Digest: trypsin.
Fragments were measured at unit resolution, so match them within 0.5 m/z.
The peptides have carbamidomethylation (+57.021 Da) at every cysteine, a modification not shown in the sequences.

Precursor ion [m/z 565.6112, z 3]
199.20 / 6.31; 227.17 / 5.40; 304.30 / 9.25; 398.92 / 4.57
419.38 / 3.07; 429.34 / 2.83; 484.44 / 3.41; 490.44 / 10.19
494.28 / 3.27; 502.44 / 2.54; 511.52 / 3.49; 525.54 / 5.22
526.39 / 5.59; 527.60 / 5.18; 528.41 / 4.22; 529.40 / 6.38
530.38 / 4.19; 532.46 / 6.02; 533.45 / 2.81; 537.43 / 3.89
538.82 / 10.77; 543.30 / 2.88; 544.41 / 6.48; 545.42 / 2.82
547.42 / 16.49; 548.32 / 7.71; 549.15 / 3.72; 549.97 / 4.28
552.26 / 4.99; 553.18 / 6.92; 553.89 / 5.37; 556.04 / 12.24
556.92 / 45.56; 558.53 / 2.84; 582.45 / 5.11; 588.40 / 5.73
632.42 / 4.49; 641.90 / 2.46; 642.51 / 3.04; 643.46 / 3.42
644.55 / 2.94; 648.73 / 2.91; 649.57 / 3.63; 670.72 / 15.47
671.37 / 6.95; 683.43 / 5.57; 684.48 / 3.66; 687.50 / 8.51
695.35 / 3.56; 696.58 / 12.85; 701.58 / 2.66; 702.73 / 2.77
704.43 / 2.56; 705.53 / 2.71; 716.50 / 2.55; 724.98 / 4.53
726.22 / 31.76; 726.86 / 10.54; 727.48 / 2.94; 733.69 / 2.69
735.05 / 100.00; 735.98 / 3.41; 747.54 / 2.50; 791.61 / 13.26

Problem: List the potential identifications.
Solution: IIQM(+15.99)FYHDVLDER
Estimated confidence: very strong
Lower-ranked matches: none close

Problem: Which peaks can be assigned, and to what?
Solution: y11^2 735.05; y11-18^2 726.22; y10^2 670.72; y12^2 791.61; b11^2 696.58; y11^3 490.44; y2 304.30; b11-18^2 687.50; y4 532.46; b5 649.57; y3 419.38; y4 M+1 533.45; b4 502.44